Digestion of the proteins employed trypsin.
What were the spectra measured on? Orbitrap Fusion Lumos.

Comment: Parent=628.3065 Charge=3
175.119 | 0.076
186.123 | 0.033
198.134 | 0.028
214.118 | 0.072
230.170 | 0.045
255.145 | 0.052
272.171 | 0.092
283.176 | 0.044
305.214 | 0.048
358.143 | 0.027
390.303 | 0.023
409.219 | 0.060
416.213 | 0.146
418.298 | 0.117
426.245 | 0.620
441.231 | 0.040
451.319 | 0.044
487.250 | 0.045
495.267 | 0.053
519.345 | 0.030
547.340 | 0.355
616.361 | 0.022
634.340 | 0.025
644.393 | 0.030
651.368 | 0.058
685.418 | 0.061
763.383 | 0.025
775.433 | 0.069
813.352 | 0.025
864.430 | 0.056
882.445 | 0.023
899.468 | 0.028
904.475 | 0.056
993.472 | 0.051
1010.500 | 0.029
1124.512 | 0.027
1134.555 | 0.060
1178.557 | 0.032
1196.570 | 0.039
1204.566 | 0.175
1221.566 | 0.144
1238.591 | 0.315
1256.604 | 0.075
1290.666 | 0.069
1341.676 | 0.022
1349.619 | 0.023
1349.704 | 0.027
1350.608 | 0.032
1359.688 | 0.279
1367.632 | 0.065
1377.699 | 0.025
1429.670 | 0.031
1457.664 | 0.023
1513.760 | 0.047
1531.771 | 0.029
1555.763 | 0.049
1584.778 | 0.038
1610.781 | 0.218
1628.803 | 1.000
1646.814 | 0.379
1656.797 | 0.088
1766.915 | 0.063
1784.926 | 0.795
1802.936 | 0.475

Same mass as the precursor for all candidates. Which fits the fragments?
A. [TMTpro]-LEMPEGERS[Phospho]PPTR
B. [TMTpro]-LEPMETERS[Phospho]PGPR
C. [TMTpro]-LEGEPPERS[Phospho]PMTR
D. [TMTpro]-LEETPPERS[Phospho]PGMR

B, [TMTpro]-LEPMETERS[Phospho]PGPR. Series b and y, matched ions: 5 for A, 11 for B, 3 for C and 3 for D.

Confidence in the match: firm
Annotation:
175.119: y1
272.171: y2
426.245: y4
418.298: b1
547.340: b2
644.393: b3
775.433: b4
904.475: b5
1134.555: b7
1290.666: b8
1457.664: b9
255.145: y2-NH3
409.219: y4-NH3
495.267: y5-H3PO4
651.368: y6-H3PO4
441.231: y8-H3PO4^2+
1010.500: y9-H3PO4
1238.591: y11-H3PO4
1367.632: y12-H3PO4
1359.688: b9-H3PO4
1513.760: b11-H3PO4
390.303: a1
519.345: a2
1429.670: a9
358.143: int EPM
305.214: tag ion